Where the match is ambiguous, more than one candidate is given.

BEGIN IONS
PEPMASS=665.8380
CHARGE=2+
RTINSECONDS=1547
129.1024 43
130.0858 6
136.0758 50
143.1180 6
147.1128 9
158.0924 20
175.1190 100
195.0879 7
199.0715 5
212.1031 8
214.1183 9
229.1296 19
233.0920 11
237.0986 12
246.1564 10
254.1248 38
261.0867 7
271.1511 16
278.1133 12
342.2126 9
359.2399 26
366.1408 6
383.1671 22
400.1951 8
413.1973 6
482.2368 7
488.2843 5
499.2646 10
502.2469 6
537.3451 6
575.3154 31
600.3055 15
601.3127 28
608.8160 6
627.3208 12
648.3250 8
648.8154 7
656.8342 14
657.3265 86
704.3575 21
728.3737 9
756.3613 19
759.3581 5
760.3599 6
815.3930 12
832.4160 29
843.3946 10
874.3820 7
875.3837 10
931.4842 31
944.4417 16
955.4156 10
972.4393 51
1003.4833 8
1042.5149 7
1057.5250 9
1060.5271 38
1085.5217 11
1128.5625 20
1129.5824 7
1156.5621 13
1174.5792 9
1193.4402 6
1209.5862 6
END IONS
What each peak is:
- y_1 +R, 175.12
- y_2 +A, 246.16
- y_3 +L, 359.24
- y_4 +E, 488.28
- y_5 +S, 575.32
- y_6 +E, 704.36
- y_7 +Q, 832.42
- y_8 +V, 931.48
- y_9 +E, 1060.53
- y_10++ +R, 608.82
- b_2 +NR, 271.15
- b_3 +E, 400.20
- b_4 +V, 499.26
- b_5 +Q, 627.32
- b_6 +E, 756.36
- b_7 +S, 843.39
- b_8 +E, 972.44
- b_9 +L, 1085.52
- b_10 +A, 1156.56
- y_1-NH3, 158.09
- y_2-NH3, 229.13
- y_3-NH3, 342.21
- y_7-NH3, 815.39
- y_9-H2O, 1042.51
- y_10-NH3++, 600.31
- b_2-NH3, 254.12
- b_3-NH3, 383.17
- b_4-NH3, 482.24
- b_7-H2O++, 413.20
- b_8-NH3, 955.42
- a_6, 728.37
- a_8, 944.44
- a_9, 1057.53
- a_10, 1128.56
- prec-H2O++, 656.83
- prec-NH3++, 657.33
Proposed sequence: NREVQESELAR
Assignment confidence: confident
Modifications: none | Calculated monoisotopic mass: 1329.6637 Da | Matched intensity: 71% | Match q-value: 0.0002 | Observed mass: 1329.661 Da

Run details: Peptides were generated by digestion with trypsin. Acquired on Q Exactive.